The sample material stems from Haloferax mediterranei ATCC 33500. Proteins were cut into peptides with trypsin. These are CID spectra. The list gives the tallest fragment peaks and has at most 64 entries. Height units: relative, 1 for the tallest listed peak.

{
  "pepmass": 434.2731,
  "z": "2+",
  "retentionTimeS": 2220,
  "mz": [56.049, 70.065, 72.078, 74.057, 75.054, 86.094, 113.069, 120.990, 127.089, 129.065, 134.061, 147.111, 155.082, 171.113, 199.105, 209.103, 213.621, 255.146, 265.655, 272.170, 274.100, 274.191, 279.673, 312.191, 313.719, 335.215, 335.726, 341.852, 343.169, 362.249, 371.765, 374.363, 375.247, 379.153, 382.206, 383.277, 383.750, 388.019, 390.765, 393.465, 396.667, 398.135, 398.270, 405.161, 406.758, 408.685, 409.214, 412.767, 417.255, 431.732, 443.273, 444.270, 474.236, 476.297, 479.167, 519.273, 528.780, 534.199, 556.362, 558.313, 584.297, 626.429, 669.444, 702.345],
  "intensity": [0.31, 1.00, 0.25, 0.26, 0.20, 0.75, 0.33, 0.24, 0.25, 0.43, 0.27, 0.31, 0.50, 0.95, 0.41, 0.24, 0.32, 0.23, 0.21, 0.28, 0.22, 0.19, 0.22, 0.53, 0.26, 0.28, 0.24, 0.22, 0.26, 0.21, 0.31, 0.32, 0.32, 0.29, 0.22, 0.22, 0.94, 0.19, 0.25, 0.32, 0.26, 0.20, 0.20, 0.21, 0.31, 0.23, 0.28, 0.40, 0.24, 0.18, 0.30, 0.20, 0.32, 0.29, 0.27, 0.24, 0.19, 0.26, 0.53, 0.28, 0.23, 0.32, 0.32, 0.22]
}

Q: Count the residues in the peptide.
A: The peptide has 7 residues.

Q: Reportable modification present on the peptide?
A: Yes. Reportable: carbamylation on K5.

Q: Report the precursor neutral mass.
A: The value is 866.532 Da, the product of (m/z − 1.00728) and 2.

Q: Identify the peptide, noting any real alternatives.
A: TPLLK[Carbamyl]PR (90%)

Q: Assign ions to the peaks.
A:
70.065: imm(P)
171.113: a_2
383.750: y_6(2+)
86.094: imm(L/I)
312.191: b_3
556.362: y_4
199.105: b_2
669.444: y_5
443.273: y_3
272.170: y_2
255.146: y_2-NH3

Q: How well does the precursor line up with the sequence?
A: Calculated m/z 434.2742 implies an error of -2.5 ppm.

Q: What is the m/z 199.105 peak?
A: The annotation at m/z 199.105 is b_2, which stands for the first 2 residues (TP), charge 1+.

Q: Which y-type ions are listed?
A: y2, y3, y4, y5 and y6.